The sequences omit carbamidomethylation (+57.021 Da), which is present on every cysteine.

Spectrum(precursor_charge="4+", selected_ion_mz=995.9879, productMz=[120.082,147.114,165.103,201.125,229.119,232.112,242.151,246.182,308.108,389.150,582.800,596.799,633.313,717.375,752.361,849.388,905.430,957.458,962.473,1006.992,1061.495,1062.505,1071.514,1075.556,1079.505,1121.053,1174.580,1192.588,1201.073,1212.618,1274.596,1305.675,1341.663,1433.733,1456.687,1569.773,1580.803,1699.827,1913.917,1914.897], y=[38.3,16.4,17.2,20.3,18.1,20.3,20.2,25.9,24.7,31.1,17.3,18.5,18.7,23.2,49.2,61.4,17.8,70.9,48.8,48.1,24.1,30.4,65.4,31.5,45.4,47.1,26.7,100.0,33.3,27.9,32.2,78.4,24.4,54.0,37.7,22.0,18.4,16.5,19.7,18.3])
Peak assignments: 147.114 = y(1) +K | 246.182 = y(2) +V | 633.313 = y(5) +EEE | 849.388 = y(7) +SE | 962.473 = y(8) +L | 1075.556 = y(9) +L | 1212.618 = y(10) +H | 1341.663 = y(11) +E | 1456.687 = y(12) +D | 1569.773 = y(13) +I | 1913.917 = y(16) +SQE | 957.458 = y(16)^2+ | 1006.992 = y(17)^2+ +V | 1071.514 = y(18)^2+ +E | 1121.053 = y(19)^2+ +V | 1201.073 = y(20)^2+ +C | 1274.596 = y(21)^2+ +F | 201.125 = b(2) +IS | 752.361 = b(7) | 1079.505 = b(10) +PET | 1192.588 = b(11) +L | 596.799 = b(11)^2+ | 1305.675 = b(12) +L | 1433.733 = b(13) +Q | 717.375 = b(13)^2+ | 1580.803 = b(14) +F | 905.430 = y(15)-17^2+ | 1062.505 = y(18)-18^2+ | 1061.495 = b(10)-18 | 1174.580 = b(11)-18 | 229.119 = internal EV | 242.151 = internal LQ | 308.108 = internal FC | 389.150 = internal CVE | 120.082 = imm F
Match: ISDEVAHPETLLQFCVEVSQEIDEHLLSEEEEVK (high, 99%)
Modifications: only the fixed ones; Chemical formula: C172H270N42O64S; Share of listed intensity explained: 93%; Backbone bonds with an ion: 21 of 33; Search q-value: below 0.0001; Residues the ladder does not order: I1-S2, D3-H7, P8-T10, S19-E21, S28-E29

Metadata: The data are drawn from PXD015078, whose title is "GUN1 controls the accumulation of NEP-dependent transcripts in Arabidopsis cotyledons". Taxonomy: Arabidopsis thaliana. The protein sample was treated with trypsin for digestion. The measurements were made on Q Exactive.